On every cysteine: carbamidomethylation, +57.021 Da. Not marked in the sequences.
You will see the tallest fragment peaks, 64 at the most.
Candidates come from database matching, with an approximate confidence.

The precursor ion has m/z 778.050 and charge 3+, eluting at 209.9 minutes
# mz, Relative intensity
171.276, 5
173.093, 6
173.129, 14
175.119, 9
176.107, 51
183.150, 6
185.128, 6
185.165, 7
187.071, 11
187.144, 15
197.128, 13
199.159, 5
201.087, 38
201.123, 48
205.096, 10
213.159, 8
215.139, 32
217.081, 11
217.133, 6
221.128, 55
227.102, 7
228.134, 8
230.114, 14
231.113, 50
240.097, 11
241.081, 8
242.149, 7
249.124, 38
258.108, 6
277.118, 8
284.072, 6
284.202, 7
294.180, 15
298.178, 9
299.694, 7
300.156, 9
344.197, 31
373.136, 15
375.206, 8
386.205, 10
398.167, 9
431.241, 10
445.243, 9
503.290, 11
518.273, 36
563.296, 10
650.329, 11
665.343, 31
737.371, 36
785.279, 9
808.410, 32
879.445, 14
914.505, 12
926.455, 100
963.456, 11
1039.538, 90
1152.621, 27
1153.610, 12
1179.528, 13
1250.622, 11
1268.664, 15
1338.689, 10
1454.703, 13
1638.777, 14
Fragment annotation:
* 294.180 = y(2)+
* 431.241 = y(3)+
* 518.273 = y(4)+
* 665.343 = y(5)+
* 926.455 = y(7)+
* 1039.538 = y(8)+
* 1152.621 = y(9)+
* 1338.689 = y(11)+
* 249.124 = b(2)+
* 1179.528 = b(11)+
* 1250.622 = y(10)-NH3+
* 231.113 = b(2)-H2O+
* 344.197 = b(3)-H2O+
* 445.243 = b(4)-H2O+
* 221.128 = a(2)+
* 173.093 = internal-EA-CO
* 187.071 = internal-AD
* 187.144 = internal-TL-CO
* 197.128 = internal-TL-H2O
* 201.087 = internal-EA
* 215.139 = internal-TL
* 217.081 = internal-SE
* 230.114 = internal-TQ
* 258.108 = internal-ADA
* 300.156 = internal-ADI
* 373.136 = internal-ADAD
* 375.206 = internal-LFN
Best candidate: FTLTQSEADADILFNFSHFK isolated at M+1
Match probability: 90%
Also possible: none in contention
Share of listed intensity explained: 60%
Protein match: Tubulin--tyrosine ligase-like protein 12 (TTLL12, Q14166)
Location: 323-342
Order not shown by the fragments: F1-T2, L3-D9, A10-D11, F14-N15, F19-K20

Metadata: Origin (species): Homo sapiens. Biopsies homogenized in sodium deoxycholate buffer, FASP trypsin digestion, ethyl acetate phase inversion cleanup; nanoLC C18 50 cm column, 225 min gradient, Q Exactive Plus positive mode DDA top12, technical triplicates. Conditions of this sample: material: colon mucosa biopsy (sigmoid); clinical group: healthy control; method: nanoLC C18, Q Exactive Plus, positive DDA, label-free. Proteins were cut into peptides with trypsin. Dissociation method: HCD.